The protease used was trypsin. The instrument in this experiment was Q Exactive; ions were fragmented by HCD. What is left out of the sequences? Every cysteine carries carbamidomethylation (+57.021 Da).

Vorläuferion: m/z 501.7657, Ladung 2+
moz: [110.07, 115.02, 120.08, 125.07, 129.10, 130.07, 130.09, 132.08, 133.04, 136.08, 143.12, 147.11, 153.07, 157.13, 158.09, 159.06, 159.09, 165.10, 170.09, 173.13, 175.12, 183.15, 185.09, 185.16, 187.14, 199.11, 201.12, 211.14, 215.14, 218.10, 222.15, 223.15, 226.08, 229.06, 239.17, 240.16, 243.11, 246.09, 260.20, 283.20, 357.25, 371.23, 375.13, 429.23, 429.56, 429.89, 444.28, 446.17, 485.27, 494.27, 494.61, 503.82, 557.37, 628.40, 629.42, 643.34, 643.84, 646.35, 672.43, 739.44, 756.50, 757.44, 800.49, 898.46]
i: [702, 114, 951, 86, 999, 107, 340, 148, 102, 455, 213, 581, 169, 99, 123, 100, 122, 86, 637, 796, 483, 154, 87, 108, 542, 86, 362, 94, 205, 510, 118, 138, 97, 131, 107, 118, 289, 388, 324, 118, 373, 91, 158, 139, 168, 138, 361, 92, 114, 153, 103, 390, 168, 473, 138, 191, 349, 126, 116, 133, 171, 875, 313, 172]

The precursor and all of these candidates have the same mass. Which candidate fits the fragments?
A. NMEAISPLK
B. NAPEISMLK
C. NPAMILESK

Candidate A: NMEAISPLK.

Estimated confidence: confident, 99%
Marked peaks: 129.10 y1-H2O; 130.09 y1-NH3; 147.11 y1; 218.10 a2; 229.06 b2-NH3; 246.09 b2; 260.20 y2; 357.25 y3; 375.13 b3; 444.28 y4; 446.17 b4; 557.37 y5; 628.40 y6; 757.44 y7